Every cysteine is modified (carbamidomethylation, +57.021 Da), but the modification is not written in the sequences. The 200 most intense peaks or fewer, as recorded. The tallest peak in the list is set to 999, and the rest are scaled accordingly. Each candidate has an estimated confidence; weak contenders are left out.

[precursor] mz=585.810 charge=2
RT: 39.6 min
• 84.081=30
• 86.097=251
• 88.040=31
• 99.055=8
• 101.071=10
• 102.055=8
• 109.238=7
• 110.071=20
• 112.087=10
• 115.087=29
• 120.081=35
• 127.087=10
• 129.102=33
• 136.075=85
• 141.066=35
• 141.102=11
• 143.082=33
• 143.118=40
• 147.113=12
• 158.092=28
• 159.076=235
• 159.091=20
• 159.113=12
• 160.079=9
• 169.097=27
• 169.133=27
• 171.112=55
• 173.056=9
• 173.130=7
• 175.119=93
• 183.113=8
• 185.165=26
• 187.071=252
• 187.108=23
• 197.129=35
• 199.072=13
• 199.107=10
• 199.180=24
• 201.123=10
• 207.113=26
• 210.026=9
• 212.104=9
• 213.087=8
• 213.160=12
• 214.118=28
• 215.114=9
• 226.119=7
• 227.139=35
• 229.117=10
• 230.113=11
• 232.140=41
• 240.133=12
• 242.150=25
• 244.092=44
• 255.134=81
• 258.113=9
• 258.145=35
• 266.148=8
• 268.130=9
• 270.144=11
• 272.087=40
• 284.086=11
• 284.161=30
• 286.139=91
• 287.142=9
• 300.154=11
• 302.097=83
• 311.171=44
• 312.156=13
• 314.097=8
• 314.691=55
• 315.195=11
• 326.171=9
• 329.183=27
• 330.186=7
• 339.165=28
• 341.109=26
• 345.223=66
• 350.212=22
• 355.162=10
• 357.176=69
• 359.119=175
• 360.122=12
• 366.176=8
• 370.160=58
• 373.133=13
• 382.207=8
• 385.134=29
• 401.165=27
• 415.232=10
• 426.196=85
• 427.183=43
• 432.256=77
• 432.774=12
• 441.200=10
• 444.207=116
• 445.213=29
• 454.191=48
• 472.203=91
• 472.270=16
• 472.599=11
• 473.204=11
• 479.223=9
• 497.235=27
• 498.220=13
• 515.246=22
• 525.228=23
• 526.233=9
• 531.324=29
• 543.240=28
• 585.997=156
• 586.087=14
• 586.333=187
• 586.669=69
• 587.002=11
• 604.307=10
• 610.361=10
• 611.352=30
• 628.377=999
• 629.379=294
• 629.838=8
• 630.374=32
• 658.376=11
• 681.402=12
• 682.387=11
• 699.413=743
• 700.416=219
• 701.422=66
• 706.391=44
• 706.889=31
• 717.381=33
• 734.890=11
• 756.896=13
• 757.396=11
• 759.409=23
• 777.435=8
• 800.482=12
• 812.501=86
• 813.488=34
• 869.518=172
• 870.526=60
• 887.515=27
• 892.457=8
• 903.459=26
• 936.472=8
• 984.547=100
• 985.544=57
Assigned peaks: 86.097: immonium L/I | 88.040: a1 | 112.087: immonium R-NH3 | 141.102: int(AP-CO) | 143.118: int(GL-CO) | 158.092: y1-NH3 | 159.076: a2 | 159.113: int(VS-CO) | 160.079: a2 isotope | 169.097: int(AP) | 169.133: int(PV-CO) | 171.112: int(GL) | 173.056: int(DG) | 173.130: int(SL-CO) | 175.119: y1 | 183.113: int(SL-H2O) | 187.071: b2 | 187.108: int(VS) | 197.129: int(PV) | 201.123: int(SL) | 215.114: y2-NH3 | 232.140: y2 | 240.133: int(SLG-H2O) | 242.150: int(GLA) | 244.092: int(ADG) | 258.145: int(SLG) | 266.148: int(PVS-H2O) | 284.086: b3-H2O | 284.161: int(PVS) | 286.139: int(DGL) | 287.142: int(DGL) isotope | 302.097: b3 | 314.691: y6^2 | 315.195: y6^2 isotope | 341.109: b4-H2O | 345.223: y3 | 350.212: y7^2 | 357.176: int(ADGL) | 359.119: b4 | 360.122: b4 isotope | 415.232: y4-NH3 | 432.256: y4 | 444.207: a5 | 445.213: a5 isotope | 454.191: b5-H2O | 472.203: b5 | 473.204: b5 isotope | 515.246: a6 | 525.228: b6-H2O | 526.233: b6-H2O isotope | 531.324: y5 | 543.240: b6 | 610.361: y6-H2O | 611.352: y6-NH3 | 628.377: y6 | 629.379: y6 isotope | 681.402: y7-H2O | 682.387: y7-NH3 | 699.413: y7 | 700.416: y7 isotope | 701.422: y7 2nd isotope | 812.501: y8 | 869.518: y9 | 870.526: y9 isotope | 984.547: y10 | 985.544: y10 isotope
Likeliest peptide: DADGLAPVSLGR (0.99)
Modifications: none
Calculated mass: 1169.6041 Da
Intensity explained: 72%
Backbone bonds with an ion: 10 of 11
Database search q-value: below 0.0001
From protein: Bifunctional protein FolD (folD, A0A9R0U681)
Taxon: Amycolatopsis mediterranei

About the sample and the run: The sample was prepared from Amycolatopsis mediterranei S699. Sample details: material: cells. The digesting enzyme was trypsin. For these measurements the instrument was Q Exactive.